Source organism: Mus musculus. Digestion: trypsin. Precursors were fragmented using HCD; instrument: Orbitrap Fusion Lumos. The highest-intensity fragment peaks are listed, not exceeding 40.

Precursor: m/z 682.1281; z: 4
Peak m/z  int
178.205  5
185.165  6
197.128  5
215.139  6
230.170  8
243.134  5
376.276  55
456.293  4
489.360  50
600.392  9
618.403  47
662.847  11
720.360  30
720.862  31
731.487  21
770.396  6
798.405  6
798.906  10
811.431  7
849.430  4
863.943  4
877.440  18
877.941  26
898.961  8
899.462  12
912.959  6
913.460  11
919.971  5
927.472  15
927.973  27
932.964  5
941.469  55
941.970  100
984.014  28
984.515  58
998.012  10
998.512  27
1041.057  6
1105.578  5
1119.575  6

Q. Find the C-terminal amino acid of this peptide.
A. Lysine [K].

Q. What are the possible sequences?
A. IVSRPEELREDDVGTGAGLLEIK(tmt)
ID confidence: secure

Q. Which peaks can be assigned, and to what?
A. 941.970 b18++ M+1 | 376.276 y1+ | 941.469 b18++ | 489.360 y2+ | 618.403 y3+ | 720.862 b12++ M+1 | 720.360 b12++ | 877.941 b16++ M+1 | 731.487 y4+ | 877.440 b16++ | 662.847 b11++ | 913.460 b17++ M+1 | 998.012 b19++ | 798.906 b14++ M+1 | 600.392 y3-H2O+ | 230.170 tag ion | 811.431 b7+ | 912.959 b17++ | 798.405 b14++ | 215.139 EL-CO internal | 185.165 a2+ | 243.134 EL internal | 932.964 b18-NH3++ | 456.293 b4+